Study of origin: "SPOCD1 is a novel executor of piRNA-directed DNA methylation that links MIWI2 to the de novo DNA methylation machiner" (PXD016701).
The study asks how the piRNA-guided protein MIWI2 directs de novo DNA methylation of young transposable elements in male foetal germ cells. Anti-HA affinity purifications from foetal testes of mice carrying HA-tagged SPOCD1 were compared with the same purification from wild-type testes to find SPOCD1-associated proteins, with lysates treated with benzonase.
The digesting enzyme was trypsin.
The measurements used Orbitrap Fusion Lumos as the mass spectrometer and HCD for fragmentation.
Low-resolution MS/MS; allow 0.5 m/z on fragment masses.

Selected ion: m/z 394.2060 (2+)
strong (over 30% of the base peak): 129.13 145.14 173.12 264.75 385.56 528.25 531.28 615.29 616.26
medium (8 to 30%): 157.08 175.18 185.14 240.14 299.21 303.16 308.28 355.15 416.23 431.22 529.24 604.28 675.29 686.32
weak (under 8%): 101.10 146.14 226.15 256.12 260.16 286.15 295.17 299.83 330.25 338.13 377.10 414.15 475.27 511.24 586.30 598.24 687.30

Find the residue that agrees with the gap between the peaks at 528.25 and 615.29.
The gap comes to 87.04. The residue that fits is serine (S), residue mass 87.03.

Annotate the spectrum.
615.29: y5
528.25: y4
145.14: a2
264.75: y4 2+
173.12: b2
616.26: y5 isotope
385.56: precursor-H2O 2+
529.24: y4 isotope
303.16: y2
431.22: y3
175.18: y1
157.08: y1-H2O
308.28: y5 2+
686.32: y6
299.21: y5-H2O 2+
286.15: y2-NH3
511.24: y4-NH3
260.16: b3
598.24: y5-NH3
687.30: y6 isotope
414.15: y3-NH3

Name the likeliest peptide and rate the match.
1. TASPQQR [99%]

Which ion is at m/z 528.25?
Assignment for m/z 528.25: y4, i.e. the last 4 residues (PQQR), charge 1+.